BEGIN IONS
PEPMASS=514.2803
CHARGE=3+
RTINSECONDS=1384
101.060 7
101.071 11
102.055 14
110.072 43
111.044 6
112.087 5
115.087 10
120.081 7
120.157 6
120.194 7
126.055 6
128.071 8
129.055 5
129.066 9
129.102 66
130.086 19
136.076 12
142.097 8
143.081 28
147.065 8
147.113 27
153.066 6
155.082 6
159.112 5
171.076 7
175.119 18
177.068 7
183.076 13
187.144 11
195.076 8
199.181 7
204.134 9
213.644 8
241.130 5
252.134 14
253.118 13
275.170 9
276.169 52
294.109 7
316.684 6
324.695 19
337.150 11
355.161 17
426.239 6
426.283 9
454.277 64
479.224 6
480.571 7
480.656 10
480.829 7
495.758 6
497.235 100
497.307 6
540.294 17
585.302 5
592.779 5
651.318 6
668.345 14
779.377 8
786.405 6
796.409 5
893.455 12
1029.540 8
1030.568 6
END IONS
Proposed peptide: TRPVPPPQQNGPPR
Match probability: 90%
Modified residues: none
Calculated monoisotopic mass: 1539.8270 Da
Cleavages seen: 8 of 13
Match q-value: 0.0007
Protein's organism: Drosophila melanogaster
Measured neutral mass: 1539.819 Da
Residues whose order the peaks leave open: T1-V4, G11-P13
Peak identities:
101.071	immonium Q
112.087	immonium R-NH3
175.119	y1
241.130	b2-NH3
252.134	internal GPP
276.169	b5²⁺
324.695	b6²⁺
426.239	y4
426.283	a4
454.277	b4
495.758	y9²⁺
540.294	y5
585.302	y11-NH3²⁺
651.318	y6-NH3
668.345	y6
779.377	y7-NH3
796.409	y7
893.455	y8

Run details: Sample: Drosophila melanogaster. Proteolysis: trypsin. Mass spectrometer Q Exactive, fragmentation HCD.